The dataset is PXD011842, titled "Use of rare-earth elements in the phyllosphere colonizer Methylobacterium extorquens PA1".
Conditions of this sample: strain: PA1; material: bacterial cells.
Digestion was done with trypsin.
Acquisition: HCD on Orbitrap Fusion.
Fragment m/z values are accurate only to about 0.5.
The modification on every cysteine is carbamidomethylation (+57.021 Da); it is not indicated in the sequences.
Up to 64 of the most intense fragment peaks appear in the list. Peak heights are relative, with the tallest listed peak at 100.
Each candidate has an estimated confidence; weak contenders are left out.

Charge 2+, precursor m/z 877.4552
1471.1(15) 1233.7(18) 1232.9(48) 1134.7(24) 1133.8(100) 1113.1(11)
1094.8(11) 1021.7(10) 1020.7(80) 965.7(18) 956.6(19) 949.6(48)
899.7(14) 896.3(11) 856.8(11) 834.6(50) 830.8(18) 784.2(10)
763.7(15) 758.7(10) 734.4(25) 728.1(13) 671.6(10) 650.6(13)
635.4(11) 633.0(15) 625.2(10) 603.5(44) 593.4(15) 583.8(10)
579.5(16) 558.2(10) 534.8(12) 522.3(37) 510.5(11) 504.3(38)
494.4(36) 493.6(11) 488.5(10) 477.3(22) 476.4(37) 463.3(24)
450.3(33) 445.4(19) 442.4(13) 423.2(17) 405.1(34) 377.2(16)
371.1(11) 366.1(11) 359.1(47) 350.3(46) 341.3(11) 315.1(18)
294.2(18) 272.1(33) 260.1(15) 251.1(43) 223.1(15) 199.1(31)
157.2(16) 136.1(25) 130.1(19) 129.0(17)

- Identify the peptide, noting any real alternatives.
  VGDSYVLADALAEGVFK
Probability: 99%

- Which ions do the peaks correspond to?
  1133.8: y11, 1020.7: y10, 834.6: y8, 1232.9: y12, 949.6: y9, 359.1: b4, 603.5: b6-H2O, 504.3: b5-H2O, 522.3: b5, 272.1: b3, 450.3: y4, 734.4: b7, 136.1: Y immonium, 1134.7: y11+i, 130.1: y1-NH3, 294.2: y2, 1233.7: y12+i, 579.5: y5, 157.2: b2, 593.4: a6, 763.7: y7, 650.6: y6, 341.3: b4-H2O, 1021.7: y10+i

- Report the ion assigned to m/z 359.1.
  Ion b4 is the peak at m/z 359.1: the first 4 residues (VGDS), charge 1+.

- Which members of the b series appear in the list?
  b2, b3, b4, b5 and b7.

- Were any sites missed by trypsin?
  Zero missed sites.

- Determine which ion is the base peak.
  It is y11 at m/z 1133.8: the last 11 residues (LADALAEGVFK), charge 1+.